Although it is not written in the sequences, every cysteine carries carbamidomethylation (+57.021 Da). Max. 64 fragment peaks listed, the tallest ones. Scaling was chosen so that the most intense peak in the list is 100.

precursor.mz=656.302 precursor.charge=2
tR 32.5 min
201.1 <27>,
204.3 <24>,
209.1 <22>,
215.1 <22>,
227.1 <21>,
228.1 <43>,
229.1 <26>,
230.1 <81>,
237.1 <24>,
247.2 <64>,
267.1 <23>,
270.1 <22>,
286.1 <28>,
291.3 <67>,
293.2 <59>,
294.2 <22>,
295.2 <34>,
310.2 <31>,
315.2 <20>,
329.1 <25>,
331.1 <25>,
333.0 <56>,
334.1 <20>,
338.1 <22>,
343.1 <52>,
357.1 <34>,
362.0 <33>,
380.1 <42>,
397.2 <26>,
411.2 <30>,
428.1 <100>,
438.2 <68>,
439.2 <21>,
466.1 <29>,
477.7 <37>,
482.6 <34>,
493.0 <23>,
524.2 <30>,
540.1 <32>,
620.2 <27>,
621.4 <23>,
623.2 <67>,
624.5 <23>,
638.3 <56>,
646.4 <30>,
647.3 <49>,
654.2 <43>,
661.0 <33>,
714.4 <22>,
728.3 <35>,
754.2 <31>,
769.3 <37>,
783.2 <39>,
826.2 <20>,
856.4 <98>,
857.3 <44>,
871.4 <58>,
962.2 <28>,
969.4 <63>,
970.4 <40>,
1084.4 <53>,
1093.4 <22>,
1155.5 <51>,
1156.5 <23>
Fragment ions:
  204.3 y2 +GK
  438.2 y4 +FS
  654.2 y6 +SE
  769.3 y7 +D
  856.4 y8 +S
  969.4 y9 +L
  1084.4 y10 +D
  1155.5 y11 +A
  228.1 b3 +GVA
  343.1 b4 +D
  315.2 a4
  647.3 p-H2O++
  439.2 y4 iso1
  857.3 y8 iso1
  970.4 y9 iso1
  1156.5 y11 iso1
Rank 1: GVADLSDSEFSGK
Match confidence: probable, 90%
Not ruled out: none close
Elemental formula: C55H86N14O23; Share of listed intensity explained: 30%; Bond coverage: 8 of 12; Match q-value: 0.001; Protein's organism: Bacillus subtilis; Measured neutral mass: 1310.589 Da; Order taken from the database: G1-V2, S8-E9, F10-S11, G12-K13

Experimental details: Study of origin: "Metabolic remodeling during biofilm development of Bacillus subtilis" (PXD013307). organism=Bacillus subtilis subsp. subtilis NCIB 3610 = ATCC 6051 = DSM 10. Protease used: trypsin. The data were collected using HCD fragmentation. MS2 resolution: low (0.5 m/z tolerance).